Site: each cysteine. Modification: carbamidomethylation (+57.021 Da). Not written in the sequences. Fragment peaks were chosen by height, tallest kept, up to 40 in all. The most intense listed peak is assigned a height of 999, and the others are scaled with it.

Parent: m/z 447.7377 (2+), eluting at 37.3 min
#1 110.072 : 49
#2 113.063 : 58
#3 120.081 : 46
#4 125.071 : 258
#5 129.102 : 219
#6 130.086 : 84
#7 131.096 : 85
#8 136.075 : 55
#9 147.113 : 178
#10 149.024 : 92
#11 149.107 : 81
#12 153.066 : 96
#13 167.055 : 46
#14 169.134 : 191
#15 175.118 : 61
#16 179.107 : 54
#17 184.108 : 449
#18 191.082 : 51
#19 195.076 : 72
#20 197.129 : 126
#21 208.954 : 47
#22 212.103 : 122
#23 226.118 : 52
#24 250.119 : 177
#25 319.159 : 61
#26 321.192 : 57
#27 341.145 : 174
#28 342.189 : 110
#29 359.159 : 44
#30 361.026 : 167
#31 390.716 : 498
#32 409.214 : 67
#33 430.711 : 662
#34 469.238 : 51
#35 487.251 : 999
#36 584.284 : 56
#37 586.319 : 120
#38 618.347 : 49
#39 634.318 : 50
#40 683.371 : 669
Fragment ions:
y1 +K: 147.113
y3 +GD: 319.159
y5 +PA: 487.251
y6 +V: 586.319
y7 +P: 683.371
y7++: 342.189
y8++ +P: 390.716
b2 +NP: 212.103
y1-H2O: 129.102
y1-NH3: 130.086
y5-H2O: 469.238
b2-NH3: 195.076
a2: 184.108
PV-CO internal: 169.134
PV internal: 197.129
PAG internal: 226.118
PAGD internal: 341.145
Proposed sequence: NPPVPAGDK, probability 0.99
Chemical formula: C39H63N11O13
Theoretical neutral mass: 893.4607 Da
Error: +0.2 ppm
Share of listed intensity explained: 63%
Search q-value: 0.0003
Stretches of unproven order: P5-A6, G7-D8

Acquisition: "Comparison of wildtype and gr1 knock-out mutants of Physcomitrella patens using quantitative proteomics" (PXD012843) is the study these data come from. Sampled organism(s): Physcomitrium patens. Conditions of this sample: material: protonema; treatment: high light; time: 1 h; mixed genotypes: wild type background (plastid roGFP2 sensor line) and gr1 knockout. The digestion used trypsin. Measured on Q Exactive (HCD).